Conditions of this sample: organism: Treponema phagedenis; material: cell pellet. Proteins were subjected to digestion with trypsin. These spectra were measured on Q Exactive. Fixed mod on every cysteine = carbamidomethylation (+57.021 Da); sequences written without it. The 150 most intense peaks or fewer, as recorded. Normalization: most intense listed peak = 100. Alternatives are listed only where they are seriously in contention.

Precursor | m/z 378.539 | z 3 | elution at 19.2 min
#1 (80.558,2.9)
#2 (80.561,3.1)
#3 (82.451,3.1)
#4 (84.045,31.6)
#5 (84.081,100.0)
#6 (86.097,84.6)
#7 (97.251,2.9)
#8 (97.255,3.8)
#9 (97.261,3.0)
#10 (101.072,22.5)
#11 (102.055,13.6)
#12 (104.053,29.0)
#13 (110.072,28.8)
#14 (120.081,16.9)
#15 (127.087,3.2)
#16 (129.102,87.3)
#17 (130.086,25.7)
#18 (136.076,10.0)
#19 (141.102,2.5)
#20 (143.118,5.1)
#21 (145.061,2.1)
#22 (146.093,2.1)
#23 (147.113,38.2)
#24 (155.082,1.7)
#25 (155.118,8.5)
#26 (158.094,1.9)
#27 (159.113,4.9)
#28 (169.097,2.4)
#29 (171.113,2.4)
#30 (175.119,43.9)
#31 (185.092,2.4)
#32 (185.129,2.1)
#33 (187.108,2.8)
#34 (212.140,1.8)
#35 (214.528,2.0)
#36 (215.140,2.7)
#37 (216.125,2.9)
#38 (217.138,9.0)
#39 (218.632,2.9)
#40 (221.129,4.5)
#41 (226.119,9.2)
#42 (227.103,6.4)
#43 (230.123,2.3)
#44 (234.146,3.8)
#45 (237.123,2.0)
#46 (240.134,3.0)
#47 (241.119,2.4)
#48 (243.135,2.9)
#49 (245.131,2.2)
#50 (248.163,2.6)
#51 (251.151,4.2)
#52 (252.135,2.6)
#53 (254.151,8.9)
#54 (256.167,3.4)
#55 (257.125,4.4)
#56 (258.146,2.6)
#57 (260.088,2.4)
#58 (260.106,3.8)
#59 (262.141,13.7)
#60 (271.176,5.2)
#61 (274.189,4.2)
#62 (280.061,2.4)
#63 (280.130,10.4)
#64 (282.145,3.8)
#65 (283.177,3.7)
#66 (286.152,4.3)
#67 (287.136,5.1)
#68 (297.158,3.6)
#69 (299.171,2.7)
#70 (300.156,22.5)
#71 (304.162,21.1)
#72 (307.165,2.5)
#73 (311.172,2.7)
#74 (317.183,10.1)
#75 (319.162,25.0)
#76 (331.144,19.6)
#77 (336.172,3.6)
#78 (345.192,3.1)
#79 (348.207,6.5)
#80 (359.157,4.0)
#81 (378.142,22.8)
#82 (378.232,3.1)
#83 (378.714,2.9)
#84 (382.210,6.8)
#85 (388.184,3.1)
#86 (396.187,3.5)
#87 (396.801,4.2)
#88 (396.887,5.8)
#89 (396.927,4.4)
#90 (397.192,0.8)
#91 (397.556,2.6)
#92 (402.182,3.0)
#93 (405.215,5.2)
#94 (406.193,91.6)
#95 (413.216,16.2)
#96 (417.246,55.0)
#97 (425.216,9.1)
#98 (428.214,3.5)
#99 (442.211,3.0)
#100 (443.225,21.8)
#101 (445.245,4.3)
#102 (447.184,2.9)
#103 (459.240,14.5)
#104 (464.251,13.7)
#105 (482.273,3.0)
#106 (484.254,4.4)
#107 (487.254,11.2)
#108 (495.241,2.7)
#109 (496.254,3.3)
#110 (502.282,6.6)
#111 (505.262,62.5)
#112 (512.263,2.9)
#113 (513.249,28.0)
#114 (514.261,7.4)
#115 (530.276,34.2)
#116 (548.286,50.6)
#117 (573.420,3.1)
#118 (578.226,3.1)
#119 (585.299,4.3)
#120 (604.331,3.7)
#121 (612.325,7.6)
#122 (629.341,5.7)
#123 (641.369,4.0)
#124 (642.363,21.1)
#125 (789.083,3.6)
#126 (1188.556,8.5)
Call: KAMQAVVSGDK
Confidence: 99%
Modifications: none
Theoretical neutral mass: 1132.5910 Da
Cleavages seen: 7 of 10
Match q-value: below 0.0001
Protein match: Flagellar assembly factor FliW (fliW, A0A0B7GXC3)
Residues the ladder does not order: K1-Q4
Annotated peaks: 147.11: y(1); 262.14: y(2); 319.16: y(3); 406.19: y(4); 505.26: y(5); 604.33: y(6); 459.24: b(4); 230.12: b(4)++; 530.28: b(5); 629.34: b(6); 129.10: y(1)-H2O; 130.09: y(1)-NH3; 388.18: y(4)-H2O; 487.25: y(5)-H2O; 442.21: b(4)-NH3; 512.26: b(5)-H2O; 513.25: b(5)-NH3; 612.33: b(6)-NH3; 502.28: a(5); 260.09: internal SGD; 299.17: internal QAV; 331.14: internal AMQ; 359.16: internal VSGD; 402.18: internal AMQA; 84.05: Q-NH3 immonium; 84.08: K-NH3 immonium; 101.07: Q immonium; 104.05: M immonium